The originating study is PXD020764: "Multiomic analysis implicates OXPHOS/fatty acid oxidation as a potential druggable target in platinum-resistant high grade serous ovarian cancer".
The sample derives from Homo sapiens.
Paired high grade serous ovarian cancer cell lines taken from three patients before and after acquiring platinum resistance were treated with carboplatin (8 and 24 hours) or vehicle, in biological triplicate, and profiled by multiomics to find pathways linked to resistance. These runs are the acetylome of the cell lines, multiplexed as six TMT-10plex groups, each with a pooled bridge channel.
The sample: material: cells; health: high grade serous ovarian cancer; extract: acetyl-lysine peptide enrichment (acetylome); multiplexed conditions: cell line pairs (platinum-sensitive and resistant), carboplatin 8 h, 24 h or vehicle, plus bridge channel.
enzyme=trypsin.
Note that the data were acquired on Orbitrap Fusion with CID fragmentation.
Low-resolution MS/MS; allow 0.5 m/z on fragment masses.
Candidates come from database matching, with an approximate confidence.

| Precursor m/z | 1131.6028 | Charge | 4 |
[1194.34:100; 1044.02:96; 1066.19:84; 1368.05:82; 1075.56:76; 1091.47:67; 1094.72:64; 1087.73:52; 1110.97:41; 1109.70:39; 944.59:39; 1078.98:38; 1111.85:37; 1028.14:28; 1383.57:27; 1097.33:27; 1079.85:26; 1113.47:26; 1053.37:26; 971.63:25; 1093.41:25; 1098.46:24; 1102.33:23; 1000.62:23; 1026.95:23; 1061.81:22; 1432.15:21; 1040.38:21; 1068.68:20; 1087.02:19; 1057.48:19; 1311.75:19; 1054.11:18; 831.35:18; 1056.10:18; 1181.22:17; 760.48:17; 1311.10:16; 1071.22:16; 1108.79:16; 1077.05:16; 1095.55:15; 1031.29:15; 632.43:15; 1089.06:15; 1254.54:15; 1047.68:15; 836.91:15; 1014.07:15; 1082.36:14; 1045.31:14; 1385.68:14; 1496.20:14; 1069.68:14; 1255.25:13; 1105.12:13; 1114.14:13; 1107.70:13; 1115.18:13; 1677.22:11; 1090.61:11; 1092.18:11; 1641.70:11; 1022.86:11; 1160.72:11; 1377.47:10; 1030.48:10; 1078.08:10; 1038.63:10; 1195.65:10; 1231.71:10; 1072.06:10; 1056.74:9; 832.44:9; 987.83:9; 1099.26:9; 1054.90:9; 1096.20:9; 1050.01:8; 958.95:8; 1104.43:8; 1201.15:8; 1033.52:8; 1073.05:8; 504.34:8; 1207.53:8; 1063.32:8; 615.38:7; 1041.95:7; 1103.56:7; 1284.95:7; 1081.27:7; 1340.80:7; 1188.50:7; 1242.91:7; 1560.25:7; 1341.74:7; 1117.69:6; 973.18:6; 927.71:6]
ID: (tmt)-QQELTALYQMQHLQYQQFLIQQQYAQVLAQQQK(tmt), 0.99
Mods: a TMT 6/10/11-plex tag on the N-terminus and a TMT 6/10/11-plex tag on K33; Molecular formula: C198[13C]8H322N52[15N]2O58S; Error: -0.4 ppm; Share of listed intensity explained: 17%; Bonds covered: 15 of 32; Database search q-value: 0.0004; Protein: GRB10-interacting GYF protein 2 (GIGYF2, Q6Y7W6); Order taken from the database: Q1-M10, H12-Q14, Y15-Q17, Q26-V27, Q32-K33
Interpreted peaks: 504.34 (y2 +QK(tmt)), 632.43 (y3 +Q), 760.48 (y4 +Q), 831.35 (y5 +A), 944.59 (y6 +L), 1242.91 (y9 +AQV), 1082.36 (y16^2), 987.83 (y22^3), 1030.48 (y23^3 +Q), 971.63 (b14^2), 1181.22 (b17^2 +YQQ), 1254.54 (b18^2 +F), 1311.10 (b19^2 +L), 1368.05 (b20^2 +I), 1560.25 (b23^2 +QQQ), 1641.70 (b24^2 +Y), 1677.22 (b25^2 +A), 1201.15 (y18-H2O^2), 832.44 (y5+i)